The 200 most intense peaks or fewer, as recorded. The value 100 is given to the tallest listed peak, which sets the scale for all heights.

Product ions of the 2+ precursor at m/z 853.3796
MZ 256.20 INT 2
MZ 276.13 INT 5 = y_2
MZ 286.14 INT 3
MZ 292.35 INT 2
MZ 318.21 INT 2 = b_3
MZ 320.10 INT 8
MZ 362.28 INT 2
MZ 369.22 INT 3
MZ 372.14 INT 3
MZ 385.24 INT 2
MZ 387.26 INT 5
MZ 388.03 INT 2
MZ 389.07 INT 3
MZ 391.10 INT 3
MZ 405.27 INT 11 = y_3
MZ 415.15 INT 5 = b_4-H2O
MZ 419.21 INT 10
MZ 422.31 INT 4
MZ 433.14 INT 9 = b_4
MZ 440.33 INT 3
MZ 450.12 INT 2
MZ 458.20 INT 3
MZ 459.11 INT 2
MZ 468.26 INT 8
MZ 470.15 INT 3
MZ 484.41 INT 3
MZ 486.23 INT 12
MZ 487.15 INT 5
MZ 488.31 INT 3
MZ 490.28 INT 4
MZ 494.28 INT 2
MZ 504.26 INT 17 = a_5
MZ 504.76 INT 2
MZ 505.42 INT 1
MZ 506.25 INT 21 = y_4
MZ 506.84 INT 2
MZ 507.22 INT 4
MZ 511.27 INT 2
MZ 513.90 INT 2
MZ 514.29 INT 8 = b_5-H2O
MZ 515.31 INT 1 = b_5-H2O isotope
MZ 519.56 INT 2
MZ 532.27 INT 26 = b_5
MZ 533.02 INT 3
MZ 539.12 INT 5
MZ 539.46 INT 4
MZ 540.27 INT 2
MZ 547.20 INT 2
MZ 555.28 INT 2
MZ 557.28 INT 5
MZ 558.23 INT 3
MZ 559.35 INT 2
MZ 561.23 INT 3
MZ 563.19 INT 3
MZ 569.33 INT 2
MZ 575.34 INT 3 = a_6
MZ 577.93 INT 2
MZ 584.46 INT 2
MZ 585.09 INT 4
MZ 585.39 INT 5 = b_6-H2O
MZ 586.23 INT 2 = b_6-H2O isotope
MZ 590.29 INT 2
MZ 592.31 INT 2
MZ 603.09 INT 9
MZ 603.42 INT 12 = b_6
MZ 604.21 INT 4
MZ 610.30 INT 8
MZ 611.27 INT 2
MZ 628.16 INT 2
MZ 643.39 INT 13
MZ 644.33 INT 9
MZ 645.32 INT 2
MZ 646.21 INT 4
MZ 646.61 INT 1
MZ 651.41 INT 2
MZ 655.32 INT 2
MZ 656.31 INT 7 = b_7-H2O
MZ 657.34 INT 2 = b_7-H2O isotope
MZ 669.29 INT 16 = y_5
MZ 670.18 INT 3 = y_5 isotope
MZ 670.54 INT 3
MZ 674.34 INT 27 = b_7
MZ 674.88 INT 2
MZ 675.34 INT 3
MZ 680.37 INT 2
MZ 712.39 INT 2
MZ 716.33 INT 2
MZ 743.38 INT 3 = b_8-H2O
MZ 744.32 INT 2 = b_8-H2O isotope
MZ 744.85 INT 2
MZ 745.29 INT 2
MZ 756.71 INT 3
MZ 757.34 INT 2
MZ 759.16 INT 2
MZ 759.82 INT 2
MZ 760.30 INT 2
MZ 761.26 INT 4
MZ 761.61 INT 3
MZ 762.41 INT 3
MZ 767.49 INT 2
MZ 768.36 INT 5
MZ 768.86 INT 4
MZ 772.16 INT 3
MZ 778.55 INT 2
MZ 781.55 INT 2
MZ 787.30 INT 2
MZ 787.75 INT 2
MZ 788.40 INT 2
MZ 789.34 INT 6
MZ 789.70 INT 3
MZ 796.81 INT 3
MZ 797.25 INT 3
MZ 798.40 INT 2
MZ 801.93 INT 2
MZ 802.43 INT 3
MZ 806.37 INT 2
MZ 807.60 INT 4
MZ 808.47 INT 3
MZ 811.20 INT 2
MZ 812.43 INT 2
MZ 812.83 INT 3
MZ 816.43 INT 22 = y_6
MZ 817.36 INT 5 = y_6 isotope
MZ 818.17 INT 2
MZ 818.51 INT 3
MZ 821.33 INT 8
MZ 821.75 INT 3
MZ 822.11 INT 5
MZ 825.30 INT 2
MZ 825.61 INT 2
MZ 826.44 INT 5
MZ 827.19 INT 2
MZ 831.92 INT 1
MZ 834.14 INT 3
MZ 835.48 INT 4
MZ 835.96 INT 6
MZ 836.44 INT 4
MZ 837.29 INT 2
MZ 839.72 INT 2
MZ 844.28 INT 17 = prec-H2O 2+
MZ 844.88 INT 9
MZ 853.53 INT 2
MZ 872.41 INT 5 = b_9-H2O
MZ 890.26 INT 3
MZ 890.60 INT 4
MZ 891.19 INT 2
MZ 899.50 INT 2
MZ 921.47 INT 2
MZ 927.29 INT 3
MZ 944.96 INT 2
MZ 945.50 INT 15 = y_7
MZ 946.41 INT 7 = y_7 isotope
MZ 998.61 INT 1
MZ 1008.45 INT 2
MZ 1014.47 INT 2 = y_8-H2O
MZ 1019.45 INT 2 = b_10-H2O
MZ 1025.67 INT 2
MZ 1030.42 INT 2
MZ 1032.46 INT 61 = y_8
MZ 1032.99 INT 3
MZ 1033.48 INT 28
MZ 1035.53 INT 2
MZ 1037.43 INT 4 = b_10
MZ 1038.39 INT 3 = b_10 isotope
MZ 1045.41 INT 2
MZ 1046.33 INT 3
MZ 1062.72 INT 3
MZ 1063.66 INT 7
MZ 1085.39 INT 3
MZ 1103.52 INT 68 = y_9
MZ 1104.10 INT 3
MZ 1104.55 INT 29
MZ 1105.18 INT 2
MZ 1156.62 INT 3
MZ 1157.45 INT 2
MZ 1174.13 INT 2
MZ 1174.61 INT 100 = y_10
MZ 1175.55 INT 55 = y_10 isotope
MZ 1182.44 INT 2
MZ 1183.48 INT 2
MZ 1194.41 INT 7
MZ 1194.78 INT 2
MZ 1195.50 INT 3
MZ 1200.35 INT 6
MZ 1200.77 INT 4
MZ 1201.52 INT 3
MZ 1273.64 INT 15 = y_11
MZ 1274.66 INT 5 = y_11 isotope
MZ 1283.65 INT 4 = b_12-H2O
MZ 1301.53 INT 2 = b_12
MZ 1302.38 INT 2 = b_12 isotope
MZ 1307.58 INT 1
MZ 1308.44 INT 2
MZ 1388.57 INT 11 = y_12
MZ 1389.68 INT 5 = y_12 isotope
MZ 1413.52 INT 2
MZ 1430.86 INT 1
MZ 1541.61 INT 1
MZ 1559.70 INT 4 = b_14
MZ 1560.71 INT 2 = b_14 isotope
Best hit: IGM(+15.99)DVAASEFYTEEK
Match probability: 99%
Molecular formula: C74H112N16O28S
Calculated mass: 1704.7553 Da
Precursor error: -6.2 ppm
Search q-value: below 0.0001
Source protein: phosphopyruvate hydratase (AB1Y20_011702, A0AB34IJ96)
Taxon: Prymnesium parvum
Precursor neutral mass: 1704.745 Da
Stretches of unproven order: I1-M3

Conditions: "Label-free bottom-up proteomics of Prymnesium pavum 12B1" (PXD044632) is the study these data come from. Organism of origin: Prymnesium parvum. Digestion: trypsin. Tandem mass spectra were obtained on Orbitrap Fusion by means of CID fragmentation. Low-resolution MS/MS; allow 0.5 m/z on fragment masses.